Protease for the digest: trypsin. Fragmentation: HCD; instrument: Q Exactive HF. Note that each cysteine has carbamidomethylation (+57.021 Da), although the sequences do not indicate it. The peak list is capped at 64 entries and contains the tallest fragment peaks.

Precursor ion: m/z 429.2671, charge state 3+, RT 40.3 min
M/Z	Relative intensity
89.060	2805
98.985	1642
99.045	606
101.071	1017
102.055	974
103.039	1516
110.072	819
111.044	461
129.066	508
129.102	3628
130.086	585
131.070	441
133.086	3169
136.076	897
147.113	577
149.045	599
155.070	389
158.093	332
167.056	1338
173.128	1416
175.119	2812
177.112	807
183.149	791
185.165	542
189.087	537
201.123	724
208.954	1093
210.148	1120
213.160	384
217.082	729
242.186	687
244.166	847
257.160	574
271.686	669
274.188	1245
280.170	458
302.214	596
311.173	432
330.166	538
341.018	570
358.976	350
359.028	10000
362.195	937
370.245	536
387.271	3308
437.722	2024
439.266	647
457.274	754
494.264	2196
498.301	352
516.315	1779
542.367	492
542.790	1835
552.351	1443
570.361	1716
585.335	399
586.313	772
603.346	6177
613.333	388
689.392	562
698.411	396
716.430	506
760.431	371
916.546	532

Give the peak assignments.
175.119 [y1]; 274.188 [y2]; 387.271 [y3]; 516.315 [y4]; 603.346 [y5]; 716.430 [y6]; 916.546 [y8]; 129.066 [b2]; 370.245 [b4]; 457.274 [b5]; 570.361 [b6]; 158.093 [y1-NH3]; 257.160 [y2-NH3]; 498.301 [y4-H2O]; 585.335 [y5-H2O]; 177.112 [b4-NH3++]; 439.266 [b5-H2O]; 552.351 [b6-H2O]; 101.071 [a2]; 542.367 [a6]; 330.166 [internal LSE]; 102.055 [imm E]

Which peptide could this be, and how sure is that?
GALKSILSELVR
Match probability: 0.99